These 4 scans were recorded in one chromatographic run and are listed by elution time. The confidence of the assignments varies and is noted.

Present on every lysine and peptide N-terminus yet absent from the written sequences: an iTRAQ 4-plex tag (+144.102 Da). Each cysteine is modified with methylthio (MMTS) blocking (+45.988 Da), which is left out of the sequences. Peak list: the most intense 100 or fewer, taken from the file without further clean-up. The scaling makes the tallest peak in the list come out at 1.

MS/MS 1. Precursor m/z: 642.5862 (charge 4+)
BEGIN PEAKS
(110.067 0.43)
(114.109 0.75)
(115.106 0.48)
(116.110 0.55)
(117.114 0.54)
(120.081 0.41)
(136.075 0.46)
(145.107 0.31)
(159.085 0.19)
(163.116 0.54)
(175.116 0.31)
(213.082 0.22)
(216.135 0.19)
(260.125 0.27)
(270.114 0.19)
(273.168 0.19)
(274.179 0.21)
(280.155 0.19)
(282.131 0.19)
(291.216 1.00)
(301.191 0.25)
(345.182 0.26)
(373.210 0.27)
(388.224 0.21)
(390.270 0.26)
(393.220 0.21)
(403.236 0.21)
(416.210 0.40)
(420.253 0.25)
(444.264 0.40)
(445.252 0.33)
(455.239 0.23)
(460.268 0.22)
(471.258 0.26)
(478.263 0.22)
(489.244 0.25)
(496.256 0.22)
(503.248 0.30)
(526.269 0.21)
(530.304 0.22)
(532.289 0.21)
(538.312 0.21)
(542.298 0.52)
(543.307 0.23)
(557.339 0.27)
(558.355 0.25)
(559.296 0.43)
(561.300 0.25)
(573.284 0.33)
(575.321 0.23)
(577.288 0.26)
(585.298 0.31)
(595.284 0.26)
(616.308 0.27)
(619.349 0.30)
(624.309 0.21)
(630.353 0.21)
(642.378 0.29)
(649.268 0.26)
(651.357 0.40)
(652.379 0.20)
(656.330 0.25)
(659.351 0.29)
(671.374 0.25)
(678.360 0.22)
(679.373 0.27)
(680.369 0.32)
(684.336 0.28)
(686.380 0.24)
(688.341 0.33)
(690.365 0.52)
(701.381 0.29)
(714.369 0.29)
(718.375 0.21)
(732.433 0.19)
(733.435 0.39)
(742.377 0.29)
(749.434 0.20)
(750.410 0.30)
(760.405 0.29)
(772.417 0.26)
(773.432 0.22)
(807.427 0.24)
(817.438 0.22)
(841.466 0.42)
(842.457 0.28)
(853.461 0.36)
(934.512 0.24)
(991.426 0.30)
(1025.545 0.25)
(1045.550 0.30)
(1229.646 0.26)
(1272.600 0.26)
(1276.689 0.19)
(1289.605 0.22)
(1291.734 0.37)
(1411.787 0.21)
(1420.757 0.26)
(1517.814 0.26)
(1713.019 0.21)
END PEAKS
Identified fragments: no assignments
Sequence: unidentified
Neutral mass: 2566.316 Da

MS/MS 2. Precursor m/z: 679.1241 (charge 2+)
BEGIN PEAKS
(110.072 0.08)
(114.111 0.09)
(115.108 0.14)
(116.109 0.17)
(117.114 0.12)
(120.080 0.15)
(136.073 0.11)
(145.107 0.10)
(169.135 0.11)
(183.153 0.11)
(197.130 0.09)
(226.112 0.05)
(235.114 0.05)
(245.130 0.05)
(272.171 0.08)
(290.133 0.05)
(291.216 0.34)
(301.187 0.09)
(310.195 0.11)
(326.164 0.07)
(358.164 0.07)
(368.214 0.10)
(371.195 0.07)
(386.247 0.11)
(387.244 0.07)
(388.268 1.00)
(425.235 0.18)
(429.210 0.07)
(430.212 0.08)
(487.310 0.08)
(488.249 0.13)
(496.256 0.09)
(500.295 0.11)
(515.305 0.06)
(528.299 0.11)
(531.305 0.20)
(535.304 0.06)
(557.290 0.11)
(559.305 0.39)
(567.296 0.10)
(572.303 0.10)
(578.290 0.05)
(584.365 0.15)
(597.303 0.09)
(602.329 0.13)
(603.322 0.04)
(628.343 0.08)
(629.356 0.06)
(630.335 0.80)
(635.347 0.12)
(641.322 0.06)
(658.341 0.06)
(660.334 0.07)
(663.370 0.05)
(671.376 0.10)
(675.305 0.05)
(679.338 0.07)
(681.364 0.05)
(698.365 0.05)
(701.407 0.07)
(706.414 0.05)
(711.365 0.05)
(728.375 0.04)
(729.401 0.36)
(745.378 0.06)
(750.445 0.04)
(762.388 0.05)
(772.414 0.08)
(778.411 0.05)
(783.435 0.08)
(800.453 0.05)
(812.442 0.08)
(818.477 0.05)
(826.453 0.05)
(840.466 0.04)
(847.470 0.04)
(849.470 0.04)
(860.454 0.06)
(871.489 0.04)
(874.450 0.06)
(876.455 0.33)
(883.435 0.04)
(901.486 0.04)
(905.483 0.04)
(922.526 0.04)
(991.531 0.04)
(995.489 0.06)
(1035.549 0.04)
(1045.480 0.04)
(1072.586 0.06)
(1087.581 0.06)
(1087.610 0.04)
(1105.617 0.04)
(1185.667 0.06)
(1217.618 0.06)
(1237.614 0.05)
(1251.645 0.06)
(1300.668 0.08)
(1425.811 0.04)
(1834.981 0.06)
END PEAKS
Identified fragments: no assignments
Sequence: unassigned
Neutral mass: 1356.234 Da

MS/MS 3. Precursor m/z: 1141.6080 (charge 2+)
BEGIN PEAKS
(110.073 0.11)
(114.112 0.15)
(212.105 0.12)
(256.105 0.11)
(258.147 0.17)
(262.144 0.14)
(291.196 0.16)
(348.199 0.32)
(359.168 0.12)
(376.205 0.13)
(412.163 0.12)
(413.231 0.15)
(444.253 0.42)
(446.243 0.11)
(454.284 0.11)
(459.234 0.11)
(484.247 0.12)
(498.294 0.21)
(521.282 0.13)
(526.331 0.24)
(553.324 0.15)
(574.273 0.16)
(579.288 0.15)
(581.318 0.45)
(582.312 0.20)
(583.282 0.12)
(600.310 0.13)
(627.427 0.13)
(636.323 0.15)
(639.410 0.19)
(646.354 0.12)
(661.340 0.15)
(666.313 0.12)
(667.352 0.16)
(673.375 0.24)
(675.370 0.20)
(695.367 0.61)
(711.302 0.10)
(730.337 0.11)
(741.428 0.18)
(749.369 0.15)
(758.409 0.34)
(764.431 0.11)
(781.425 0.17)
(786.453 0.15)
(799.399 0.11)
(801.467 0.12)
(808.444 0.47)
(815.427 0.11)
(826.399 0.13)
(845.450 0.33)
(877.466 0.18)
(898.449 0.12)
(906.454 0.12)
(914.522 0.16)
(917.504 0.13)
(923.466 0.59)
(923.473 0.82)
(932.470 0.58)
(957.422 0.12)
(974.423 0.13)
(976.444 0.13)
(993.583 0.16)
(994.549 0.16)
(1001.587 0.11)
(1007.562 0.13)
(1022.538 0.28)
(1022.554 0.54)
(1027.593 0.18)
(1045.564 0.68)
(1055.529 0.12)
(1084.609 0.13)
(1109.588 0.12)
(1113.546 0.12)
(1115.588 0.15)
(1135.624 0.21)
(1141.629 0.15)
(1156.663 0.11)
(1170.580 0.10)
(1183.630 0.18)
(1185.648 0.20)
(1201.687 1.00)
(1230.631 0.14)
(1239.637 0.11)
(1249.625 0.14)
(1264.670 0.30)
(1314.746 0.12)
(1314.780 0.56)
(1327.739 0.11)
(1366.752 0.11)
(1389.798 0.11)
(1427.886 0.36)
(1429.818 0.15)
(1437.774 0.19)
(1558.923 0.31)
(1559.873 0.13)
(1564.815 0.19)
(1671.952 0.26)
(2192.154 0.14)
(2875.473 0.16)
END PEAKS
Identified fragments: no assignments
Sequence: unidentified
Neutral mass: 2281.201 Da

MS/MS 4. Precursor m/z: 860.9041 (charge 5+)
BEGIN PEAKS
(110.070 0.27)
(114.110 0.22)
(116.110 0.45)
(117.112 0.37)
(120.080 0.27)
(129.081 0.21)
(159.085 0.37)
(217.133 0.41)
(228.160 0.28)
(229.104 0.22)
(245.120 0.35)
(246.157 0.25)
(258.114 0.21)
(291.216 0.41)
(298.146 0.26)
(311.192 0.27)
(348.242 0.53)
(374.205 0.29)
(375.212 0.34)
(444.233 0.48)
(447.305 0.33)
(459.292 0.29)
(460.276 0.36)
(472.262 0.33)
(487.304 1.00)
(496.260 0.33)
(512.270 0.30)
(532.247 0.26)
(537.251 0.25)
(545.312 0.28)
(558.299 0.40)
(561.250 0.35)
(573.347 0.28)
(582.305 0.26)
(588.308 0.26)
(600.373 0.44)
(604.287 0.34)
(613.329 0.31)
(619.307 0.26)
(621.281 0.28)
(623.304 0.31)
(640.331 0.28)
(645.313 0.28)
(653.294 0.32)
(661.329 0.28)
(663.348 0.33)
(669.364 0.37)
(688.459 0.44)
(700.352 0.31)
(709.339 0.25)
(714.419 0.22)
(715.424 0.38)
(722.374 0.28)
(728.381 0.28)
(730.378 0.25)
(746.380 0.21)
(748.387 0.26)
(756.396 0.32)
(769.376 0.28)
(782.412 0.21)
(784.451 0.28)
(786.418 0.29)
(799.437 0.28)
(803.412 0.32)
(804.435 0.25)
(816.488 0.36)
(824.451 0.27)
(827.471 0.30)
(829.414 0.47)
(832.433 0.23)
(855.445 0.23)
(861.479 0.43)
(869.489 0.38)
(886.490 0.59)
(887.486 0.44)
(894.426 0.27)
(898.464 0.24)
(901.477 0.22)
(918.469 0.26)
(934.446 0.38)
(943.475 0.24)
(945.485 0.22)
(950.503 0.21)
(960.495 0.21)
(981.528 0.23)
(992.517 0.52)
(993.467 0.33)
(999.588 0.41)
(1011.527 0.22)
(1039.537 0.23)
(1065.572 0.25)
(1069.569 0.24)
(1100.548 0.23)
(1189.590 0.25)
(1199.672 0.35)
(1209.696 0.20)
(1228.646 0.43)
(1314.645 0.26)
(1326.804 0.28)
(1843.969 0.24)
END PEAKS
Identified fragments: no assignments
Sequence: unknown
Neutral mass: 4299.484 Da

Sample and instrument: Sampled organism(s): Acidithiobacillus ferrooxidans ATCC 53993. Sample conditions: strain: ATCC 53993; material: cells; itraq mix: control (114), adapted to 100 mM CdSO4 (115), 60 min shock in 75 mM CdSO4 (116). Proteolysis was carried out with trypsin. Instrument: TripleTOF 5600.